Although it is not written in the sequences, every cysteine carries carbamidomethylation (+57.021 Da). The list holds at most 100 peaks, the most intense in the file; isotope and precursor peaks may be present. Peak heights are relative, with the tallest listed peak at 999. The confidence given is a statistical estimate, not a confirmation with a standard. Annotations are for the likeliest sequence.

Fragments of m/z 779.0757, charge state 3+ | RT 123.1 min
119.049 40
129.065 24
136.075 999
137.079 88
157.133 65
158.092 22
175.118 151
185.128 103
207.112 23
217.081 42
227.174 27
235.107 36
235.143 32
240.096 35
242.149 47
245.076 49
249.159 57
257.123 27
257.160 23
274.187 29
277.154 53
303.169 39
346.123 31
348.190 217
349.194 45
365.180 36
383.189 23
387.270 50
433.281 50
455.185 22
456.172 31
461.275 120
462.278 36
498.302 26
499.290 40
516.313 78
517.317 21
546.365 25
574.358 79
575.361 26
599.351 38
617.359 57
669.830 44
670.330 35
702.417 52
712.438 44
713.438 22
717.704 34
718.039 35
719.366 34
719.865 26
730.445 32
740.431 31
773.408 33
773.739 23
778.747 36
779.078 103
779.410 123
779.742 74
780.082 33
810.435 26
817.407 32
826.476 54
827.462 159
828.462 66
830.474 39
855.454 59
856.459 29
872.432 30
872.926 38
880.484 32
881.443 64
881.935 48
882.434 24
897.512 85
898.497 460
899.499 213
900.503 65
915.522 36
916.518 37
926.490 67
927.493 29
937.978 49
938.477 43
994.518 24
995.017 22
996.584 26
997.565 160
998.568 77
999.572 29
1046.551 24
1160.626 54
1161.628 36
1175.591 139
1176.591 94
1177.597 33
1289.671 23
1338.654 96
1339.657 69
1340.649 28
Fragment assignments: nothing assigned
Leading candidate: not identified

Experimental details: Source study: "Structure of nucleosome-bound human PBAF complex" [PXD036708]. Material from Homo sapiens was analysed. Sample details: strain: Expi293F; material: purified recombinant PBAF complex bound to acetylated nucleosome; treatment: DSS cross-linking with ADP-BeF3. Protein digestion was performed with trypsin. Recorded with HCD fragmentation (instrument: Q Exactive).